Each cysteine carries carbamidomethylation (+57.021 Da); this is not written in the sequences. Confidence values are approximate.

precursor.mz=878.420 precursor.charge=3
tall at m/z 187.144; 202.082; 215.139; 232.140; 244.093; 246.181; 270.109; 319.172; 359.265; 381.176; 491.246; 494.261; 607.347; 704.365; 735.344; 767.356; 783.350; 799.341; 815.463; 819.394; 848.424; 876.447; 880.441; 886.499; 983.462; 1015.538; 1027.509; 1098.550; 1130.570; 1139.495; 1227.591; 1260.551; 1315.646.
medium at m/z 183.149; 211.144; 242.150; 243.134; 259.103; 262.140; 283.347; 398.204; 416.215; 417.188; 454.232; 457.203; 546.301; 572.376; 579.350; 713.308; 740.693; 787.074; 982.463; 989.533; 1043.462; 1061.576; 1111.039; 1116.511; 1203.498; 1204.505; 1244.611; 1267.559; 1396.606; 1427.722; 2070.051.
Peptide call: SNGWWVASIDMAANDEANENVIVK, probability 0.90
Modifications: none; Formula: C114H173N31O39S; Calculated mass: 2632.2228 Da; Protein: Dihydropteridine reductase (A0A8C4FEM5); Residues: 26-49; Taxon: Dicentrarchus labrax
Fragment ions:
  202.082 b2
  246.181 y2
  259.103 b3
  359.265 y3
  457.203 internal NENV
  572.376 y5
  713.308 b6-NH3
  783.350 b7-H2O
  815.463 y7
  886.499 y8
  1015.538 y9
  1116.511 b10
  1130.570 y10
  1227.591 y11-NH3
  1244.611 y11
  1315.646 y12
Another precursor seems to contribute: TLNSLEAFIFETQDK/2 at m/z 878.44, with b2 215.139, y2 262.140, b4 416.215, y4 491.246, y6 767.356, b8 876.447, y7 880.441, b9 989.533, y8 1027.509, y9 1098.550

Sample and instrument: The sample originates from Dicentrarchus labrax. Recorded for this sample: material: liver; time: 85 days of feeding. For digestion, trypsin was used. The mass spectrometer was Q Exactive.